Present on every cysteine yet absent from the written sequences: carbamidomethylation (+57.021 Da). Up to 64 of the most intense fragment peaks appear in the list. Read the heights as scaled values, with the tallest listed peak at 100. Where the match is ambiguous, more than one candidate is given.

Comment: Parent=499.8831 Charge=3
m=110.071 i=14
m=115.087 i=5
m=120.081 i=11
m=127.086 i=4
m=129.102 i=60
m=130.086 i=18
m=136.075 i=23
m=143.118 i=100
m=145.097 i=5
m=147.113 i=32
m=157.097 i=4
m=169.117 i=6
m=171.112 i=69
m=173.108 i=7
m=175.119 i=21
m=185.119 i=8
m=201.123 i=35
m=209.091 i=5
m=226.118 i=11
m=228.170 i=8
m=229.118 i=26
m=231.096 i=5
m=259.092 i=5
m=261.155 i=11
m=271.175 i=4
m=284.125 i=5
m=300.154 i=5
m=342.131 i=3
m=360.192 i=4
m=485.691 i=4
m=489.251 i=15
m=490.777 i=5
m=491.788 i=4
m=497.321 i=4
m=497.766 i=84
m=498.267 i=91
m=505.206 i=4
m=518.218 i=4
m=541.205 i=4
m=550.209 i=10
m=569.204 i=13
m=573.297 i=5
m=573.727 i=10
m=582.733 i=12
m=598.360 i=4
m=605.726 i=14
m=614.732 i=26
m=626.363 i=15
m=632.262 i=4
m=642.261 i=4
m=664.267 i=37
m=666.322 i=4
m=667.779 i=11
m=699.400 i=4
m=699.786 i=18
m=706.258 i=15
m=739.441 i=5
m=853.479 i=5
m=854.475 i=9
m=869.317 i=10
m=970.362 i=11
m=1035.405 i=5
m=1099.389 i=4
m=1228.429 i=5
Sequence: VAVEETYHCM(+15.99)DK
Conf.: confident, 99%
Also possible: none in contention
Theoretical neutral mass: 1496.6276 Da | Precursor error: -0.1 ppm | Share of listed intensity explained: 58% | Bonds covered: 9 of 11 | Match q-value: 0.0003 | Neutral mass: 1496.627 Da | Stretches of unproven order: C9-D11
Peaks accounted for:
110.071  imm H
129.102  y_1-H2O
130.086  y_1-NH3
136.075  imm Y
143.118  a_2
147.113  y_1
171.112  b_2
201.123  internal VE-CO
229.118  internal VE
231.096  internal ET
259.092  internal EE
300.154  internal AVE
485.691  y_7++
505.206  y_4-CH4SO
541.205  y_8-H2O++
550.209  y_8++
569.204  y_4
582.733  y_9-CH4SO++
605.726  y_9-H2O++
614.732  y_9++
632.262  y_10-CH4SO++
642.261  y_5-CH4SO
664.267  y_10++
699.786  y_11++
706.258  y_5
869.317  y_6
970.362  y_7

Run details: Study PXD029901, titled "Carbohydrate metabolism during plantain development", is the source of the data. Derived from Musa AAB Group. For digestion, trypsin was used. MS used: Q Exactive.